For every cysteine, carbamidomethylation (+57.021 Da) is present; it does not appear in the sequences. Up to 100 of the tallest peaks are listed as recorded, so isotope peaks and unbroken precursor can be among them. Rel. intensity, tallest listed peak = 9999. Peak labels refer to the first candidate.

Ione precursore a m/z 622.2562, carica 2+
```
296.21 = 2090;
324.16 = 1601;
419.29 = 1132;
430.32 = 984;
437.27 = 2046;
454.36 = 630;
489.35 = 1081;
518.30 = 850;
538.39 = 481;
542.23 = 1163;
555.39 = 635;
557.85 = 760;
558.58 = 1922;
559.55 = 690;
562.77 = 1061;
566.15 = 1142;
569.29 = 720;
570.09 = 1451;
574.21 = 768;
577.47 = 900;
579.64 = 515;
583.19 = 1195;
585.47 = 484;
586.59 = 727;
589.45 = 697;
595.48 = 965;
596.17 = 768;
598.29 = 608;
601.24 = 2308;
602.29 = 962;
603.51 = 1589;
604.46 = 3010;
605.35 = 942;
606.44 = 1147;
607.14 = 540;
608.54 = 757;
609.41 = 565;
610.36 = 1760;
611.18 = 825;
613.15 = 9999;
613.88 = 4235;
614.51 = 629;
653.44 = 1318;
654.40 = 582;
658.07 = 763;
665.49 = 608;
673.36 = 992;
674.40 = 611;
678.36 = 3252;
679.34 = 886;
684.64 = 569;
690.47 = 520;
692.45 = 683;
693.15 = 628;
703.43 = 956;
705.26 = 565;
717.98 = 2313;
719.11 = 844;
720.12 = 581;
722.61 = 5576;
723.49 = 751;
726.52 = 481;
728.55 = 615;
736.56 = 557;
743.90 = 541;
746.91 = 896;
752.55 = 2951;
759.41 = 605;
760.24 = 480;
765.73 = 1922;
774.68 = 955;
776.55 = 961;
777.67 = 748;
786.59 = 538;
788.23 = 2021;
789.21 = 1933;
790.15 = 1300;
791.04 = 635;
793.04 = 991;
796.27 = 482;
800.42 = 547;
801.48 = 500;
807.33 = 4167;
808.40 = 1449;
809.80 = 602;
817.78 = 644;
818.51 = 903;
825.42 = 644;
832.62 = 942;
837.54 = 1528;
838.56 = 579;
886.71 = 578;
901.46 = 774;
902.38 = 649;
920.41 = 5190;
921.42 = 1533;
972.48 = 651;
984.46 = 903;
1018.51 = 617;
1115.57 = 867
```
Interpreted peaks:
a2	296.21
b2	324.16
y3 or b3-H2O	419.29
b3	437.27
y4	518.30
b4	566.15
parent-H2O 2+	613.15
y5	678.36
y5 isotope	679.34
y6	807.33
y6 isotope	808.40
b6	825.42
y7	920.41
y7 isotope	921.42
Match: CYLECVEDR [99%]
Elemental formula: C50H78N14O19S2; Mass error: -2.5 ppm; Intensity explained: 29%; Neutral mass: 1242.498 Da; Residues whose order the peaks leave open: C1-Y2, E7-R9

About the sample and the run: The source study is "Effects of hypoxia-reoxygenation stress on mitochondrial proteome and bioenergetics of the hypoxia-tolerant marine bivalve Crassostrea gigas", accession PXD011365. Derived from Magallana gigas. The proteins were cleaved with trypsin. The data were collected using CID fragmentation. Fragments were measured at unit resolution, so match them within 0.5 m/z.